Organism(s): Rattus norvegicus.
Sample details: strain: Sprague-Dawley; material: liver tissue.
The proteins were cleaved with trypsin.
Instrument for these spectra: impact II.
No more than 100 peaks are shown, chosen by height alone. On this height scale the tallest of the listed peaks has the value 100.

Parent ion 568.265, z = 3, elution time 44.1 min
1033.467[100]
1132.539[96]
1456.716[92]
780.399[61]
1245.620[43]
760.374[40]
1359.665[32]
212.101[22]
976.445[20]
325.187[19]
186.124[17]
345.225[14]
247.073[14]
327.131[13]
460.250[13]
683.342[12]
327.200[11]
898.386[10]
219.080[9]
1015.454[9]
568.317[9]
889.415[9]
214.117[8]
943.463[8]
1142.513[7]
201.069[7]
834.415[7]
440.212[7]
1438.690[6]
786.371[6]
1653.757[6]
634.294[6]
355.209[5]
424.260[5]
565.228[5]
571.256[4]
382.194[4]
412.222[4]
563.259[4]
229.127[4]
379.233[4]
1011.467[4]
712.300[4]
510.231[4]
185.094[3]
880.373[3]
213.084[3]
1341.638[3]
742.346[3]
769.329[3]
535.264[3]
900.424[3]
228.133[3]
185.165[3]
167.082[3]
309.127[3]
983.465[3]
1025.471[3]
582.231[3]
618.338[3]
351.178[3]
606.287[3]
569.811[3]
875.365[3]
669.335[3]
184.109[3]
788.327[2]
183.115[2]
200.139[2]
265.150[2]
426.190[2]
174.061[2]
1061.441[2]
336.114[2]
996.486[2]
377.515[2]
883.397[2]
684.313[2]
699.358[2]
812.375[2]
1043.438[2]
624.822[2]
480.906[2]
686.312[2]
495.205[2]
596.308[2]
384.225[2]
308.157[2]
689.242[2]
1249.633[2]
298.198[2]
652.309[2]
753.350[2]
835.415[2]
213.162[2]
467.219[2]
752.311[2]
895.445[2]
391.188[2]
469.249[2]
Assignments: 184.11 -> int. PN-CO, 200.14 -> int. NI-CO, 212.10 -> int. PN, 219.08 -> a2, 228.13 -> int. NI, 229.13 -> y2-NH3, 247.07 -> b2, 325.19 -> int. PNI, 327.13 -> int. DPN, 327.20 -> int. NIV, 345.23 -> y3, 384.23 -> int. NIVG, 440.21 -> int. DPNI, 460.25 -> y4, 571.26 -> b5, 606.29 -> y5-NH3, 652.31 -> b6-H2O, 760.37 -> y6, 786.37 -> y14²⁺, 889.42 -> y7, 976.45 -> y8, 1015.45 -> y9-H2O, 1033.47 -> y9, 1132.54 -> y10, 1245.62 -> y11, 1341.64 -> y12-H2O, 1359.67 -> y12, 1438.69 -> y13-H2O, 1456.72 -> y13
Matches:
1. MDPNIVGSEHYDVAR, confident, 99%
Calculated monoisotopic mass: 1701.7781 Da
Intensity explained: 65%
Backbone bonds with an ion: 11 of 14
Precursor neutral mass: 1701.773 Da